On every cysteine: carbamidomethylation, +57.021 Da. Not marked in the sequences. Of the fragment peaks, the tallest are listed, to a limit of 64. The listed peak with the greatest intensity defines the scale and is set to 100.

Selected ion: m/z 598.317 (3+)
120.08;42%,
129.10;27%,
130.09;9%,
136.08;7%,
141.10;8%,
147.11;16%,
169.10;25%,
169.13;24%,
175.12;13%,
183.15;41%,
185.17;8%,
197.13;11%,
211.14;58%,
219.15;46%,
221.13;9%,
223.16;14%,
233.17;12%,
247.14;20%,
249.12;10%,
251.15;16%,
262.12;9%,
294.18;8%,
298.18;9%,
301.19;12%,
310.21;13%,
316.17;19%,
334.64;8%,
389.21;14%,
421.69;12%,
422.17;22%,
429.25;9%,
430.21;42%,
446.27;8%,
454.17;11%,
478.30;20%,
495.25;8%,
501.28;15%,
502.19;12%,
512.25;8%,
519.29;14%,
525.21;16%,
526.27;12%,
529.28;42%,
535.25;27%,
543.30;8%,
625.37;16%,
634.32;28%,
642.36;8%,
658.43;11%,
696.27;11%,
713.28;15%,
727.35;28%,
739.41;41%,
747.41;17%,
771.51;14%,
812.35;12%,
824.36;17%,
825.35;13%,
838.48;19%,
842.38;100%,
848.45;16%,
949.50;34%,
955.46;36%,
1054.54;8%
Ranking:
  LPVPAFNVIN(deam)GGSHAGNK: firm, 98%
Chemical formula: C80H125N23O24 | Bond coverage: 11 of 17 | Observed mass: 1791.929 Da
Interpreted peaks: y1 at 147.11, y4 at 389.21, y5 at 526.27, y8 at 727.35, y9 at 842.38, y9²⁺ at 421.69, y10 at 955.46, y15³⁺ at 495.25, b2 at 211.14, b3 at 310.21, b5 at 478.30, b6 at 625.37, b7 at 739.41, b8 at 838.48, y1-H2O at 129.10, y1-NH3 at 130.09, y9-H2O at 824.36, y9-NH3 at 825.35, a2 at 183.15, internal-PA-CO at 141.10, internal-PA at 169.10, internal-PV-CO at 169.13, internal-PV at 197.13, internal-FN at 262.12, internal-PVP at 294.18, internal-PAF at 316.17, internal-PAFN at 430.21, internal-PAFNV at 529.28, internal-PAFNVI at 642.36, imm F at 120.08

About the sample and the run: This one is from Homo sapiens. Conditions of this sample: clinical group: histologically normal; time: adult; material: monocytes; extract: basic reversed-phase peptide fractionation; method: basic reversed-phase fractionation, LTQ Orbitrap Elite; fraction: 05. MS2 fragmentation method: HCD.